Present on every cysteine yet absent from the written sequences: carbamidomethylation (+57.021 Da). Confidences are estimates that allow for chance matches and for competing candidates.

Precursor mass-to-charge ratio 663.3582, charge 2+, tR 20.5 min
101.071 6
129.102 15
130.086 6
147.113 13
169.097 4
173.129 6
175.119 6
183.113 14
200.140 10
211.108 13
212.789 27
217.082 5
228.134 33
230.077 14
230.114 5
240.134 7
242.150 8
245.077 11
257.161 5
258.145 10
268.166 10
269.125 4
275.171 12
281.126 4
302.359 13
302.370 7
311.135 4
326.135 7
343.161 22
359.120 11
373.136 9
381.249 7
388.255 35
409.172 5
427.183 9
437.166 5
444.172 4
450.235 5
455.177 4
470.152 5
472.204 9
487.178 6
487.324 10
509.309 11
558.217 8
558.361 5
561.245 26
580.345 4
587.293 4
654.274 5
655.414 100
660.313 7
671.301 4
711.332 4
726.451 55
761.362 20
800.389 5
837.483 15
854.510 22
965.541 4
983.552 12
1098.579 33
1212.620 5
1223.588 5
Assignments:
m/z 147.113: y1
m/z 275.171: y2
m/z 388.255: y3
m/z 487.324: y4
m/z 558.361: y5
m/z 655.414: y6
m/z 726.451: y7
m/z 854.510: y8
m/z 983.552: y9
m/z 1098.579: y10
m/z 1212.620: y11
m/z 228.134: b2
m/z 343.161: b3
m/z 472.204: b4
m/z 671.301: b6
m/z 129.102: y1-H2O
m/z 130.086: y1-NH3
m/z 257.161: y2-H2O
m/z 258.145: y2-NH3
m/z 837.483: y8-NH3
m/z 965.541: y9-H2O
m/z 211.108: b2-NH3
m/z 326.135: b3-NH3
m/z 455.177: b4-NH3
m/z 654.274: b6-NH3
m/z 200.140: a2
m/z 169.097: int(AP)
m/z 217.082: int(DE-CO)
m/z 230.077: int(ND)
m/z 240.134: int(APA)
m/z 242.150: int(LQ)
m/z 245.077: int(DE)
m/z 268.166: int(PAV)
m/z 359.120: int(NDE)
m/z 373.136: int(DEQ)
m/z 381.249: int(PAVL)
m/z 444.172: int(DEQA)
m/z 487.178: int(NDEQ)
m/z 509.309: int(PAVLQ)
m/z 101.071: imm(Q)
Proposed peptide: LNDEQAPAVLQK
ID confidence: very high, 99%
Modifications: none; Formula: C57H96N16O20; Mass error: +2.4 ppm; Share of listed intensity explained: 74%; Cleavages seen: 11 of 11; Observed mass: 1324.702 Da; Residues whose order the peaks leave open: none

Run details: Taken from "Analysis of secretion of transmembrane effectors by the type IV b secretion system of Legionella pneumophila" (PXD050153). The sample was prepared from Legionella pneumophila. Proteolysis was carried out with trypsin. Spectra were acquired by HCD fragmentation; the instrument was Q Exactive.